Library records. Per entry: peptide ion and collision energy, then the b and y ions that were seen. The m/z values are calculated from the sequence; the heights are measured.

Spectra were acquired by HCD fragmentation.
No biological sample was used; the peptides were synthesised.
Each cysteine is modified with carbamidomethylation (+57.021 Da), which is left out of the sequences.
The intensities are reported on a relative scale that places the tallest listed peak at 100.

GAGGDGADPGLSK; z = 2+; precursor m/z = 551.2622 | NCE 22
[129.066,16] [b2]
[147.113,26] [y1]
[186.087,19] [b3]
[234.145,27] [y2]
[243.109,25] [b4]
[358.136,13] [b5]
[430.211,22] [y9^2]
[458.722,27] [y10^2]
[487.233,100] [y11^2]
[501.303,58] [y5]
[601.221,33] [b8]
[616.330,34] [y6]
[687.367,32] [y7]
[744.389,25] [y8]
[859.416,32] [y9]
[916.437,18] [y10]

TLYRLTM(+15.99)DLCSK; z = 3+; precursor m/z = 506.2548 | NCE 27
[147.113,4] [y1]
[215.139,11] [b2]
[234.145,3] [y2]
[267.655,1] [b4^2]
[324.197,1] [b5^2]
[374.721,1] [b6^2]
[385.165,1] [y6^2]
[394.175,2] [y3]
[435.688,1] [y7^2]
[448.239,1] [b7^2]
[507.260,4] [y4]
[534.303,1] [b4]
[570.281,4] [y9^2]
[622.286,3] [y5]
[647.388,1] [b5]
[651.813,100] [y10^2]
[708.355,11] [y11^2]
[748.435,1] [b6]
[769.322,2] [y6]
[870.370,1] [y7]
[895.471,1] [b7]
[983.454,1] [y8]
[1010.498,1] [b8]

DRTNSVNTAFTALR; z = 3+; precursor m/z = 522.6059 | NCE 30
[175.119,19] [y1]
[230.648,2] [y4^2]
[272.135,1] [b2]
[287.633,5] [b5^2]
[288.203,4] [y2]
[304.182,4] [y5^2]
[337.167,1] [b6^2]
[359.240,16] [y3]
[373.183,1] [b3]
[394.188,2] [b7^2]
[444.712,13] [b8^2]
[460.288,45] [y4]
[487.226,6] [b4]
[574.258,53] [b5]
[604.289,1] [b11^2]
[607.356,100] [y5]
[673.326,37] [b6]
[678.393,35] [y6]
[725.892,2] [y13^2]
[779.441,14] [y7]
[787.369,21] [b7]
[888.417,8] [b8]
[893.484,27] [y8]
[959.454,9] [b9]

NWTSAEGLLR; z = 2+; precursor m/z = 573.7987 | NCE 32
[175.119,11] [y1]
[288.203,3] [y2]
[301.130,22] [b2]
[401.287,2] [y3]
[402.177,4] [b3]
[458.309,15] [y4]
[587.351,12] [y5]
[658.388,14] [y6]
[745.420,49] [y7]
[846.468,100] [y8]